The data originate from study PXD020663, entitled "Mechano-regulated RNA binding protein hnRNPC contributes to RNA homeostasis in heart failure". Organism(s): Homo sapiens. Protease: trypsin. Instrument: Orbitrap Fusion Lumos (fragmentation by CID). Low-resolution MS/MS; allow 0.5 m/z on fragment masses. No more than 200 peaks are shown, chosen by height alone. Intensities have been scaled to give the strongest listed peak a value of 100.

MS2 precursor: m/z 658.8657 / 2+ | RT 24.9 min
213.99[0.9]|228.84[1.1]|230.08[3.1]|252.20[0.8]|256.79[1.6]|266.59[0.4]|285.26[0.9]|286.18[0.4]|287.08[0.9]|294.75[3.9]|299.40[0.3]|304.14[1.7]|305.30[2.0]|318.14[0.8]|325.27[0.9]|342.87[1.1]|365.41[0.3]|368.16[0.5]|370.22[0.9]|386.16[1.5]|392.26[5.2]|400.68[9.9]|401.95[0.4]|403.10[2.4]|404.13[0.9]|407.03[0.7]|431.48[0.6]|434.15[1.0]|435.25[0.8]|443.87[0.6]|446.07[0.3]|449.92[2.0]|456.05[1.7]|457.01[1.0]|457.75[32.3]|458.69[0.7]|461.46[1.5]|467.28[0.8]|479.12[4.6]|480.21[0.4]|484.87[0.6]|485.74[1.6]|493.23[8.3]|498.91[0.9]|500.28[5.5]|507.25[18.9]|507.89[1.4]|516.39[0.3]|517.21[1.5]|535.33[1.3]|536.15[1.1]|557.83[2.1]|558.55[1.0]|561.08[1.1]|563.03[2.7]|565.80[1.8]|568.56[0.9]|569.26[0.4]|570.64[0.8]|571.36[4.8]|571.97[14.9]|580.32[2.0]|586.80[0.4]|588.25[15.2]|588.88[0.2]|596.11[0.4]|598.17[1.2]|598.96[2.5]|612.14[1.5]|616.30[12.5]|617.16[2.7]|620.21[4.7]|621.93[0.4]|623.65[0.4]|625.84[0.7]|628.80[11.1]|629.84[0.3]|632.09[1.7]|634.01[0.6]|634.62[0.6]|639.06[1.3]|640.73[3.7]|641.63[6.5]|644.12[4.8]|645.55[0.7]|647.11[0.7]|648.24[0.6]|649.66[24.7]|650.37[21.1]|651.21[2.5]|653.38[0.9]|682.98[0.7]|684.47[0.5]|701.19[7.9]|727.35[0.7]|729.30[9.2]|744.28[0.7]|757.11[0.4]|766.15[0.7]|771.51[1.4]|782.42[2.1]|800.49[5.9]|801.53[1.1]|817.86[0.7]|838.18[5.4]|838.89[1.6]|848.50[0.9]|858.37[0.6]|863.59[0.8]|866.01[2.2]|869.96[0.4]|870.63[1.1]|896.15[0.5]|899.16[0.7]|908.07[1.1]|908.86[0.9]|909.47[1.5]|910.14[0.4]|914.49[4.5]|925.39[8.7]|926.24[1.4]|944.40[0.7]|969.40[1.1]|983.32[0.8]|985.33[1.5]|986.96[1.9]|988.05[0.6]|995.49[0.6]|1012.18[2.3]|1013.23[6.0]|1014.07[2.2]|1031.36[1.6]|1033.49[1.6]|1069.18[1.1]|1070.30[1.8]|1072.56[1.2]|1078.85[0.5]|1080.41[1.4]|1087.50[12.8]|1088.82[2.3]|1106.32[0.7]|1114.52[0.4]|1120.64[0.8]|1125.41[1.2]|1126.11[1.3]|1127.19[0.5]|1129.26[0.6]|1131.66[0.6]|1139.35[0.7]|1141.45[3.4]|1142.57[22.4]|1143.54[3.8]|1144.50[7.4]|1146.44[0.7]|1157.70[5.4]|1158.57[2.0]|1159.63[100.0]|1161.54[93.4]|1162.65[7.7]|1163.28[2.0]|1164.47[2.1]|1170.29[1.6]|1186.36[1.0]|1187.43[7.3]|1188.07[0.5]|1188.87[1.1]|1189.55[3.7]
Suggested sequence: [TMTpro]-SSHIANVER
Probability correct: 99%
Other candidates: none
Formula: C49[13C]7H94N16[15N]2O18
Monoisotopic mass: 1315.7169 Da
Error: -0.0 ppm
Explained intensity: 31%
Backbone bonds with an ion: 8 of 8
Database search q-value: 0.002
Termini: one end was not made by the enzyme
Order taken from the database: none
Peak labels: y(5)(2+) 294.75, b(1) 392.26, b(5)(2+) 400.68, y(3) 403.10, y(3) M+1 404.13, b(6)(2+) 457.75, b(2) 479.12, b(2) M+1 480.21, b(7)(2+) 507.25, b(8)(2+) 571.97, y(5) or a(3) 588.25, b(3) 616.30, b(3) M+1 617.16, parent-H2O(2+) 649.66, b(4) 729.30, b(5)-H2O 782.42, b(5) 800.49, b(5) M+1 801.53, b(6) 914.49, y(8) 925.39, y(8) M+1 926.24, b(8) 1142.57, b(8) M+1 1143.54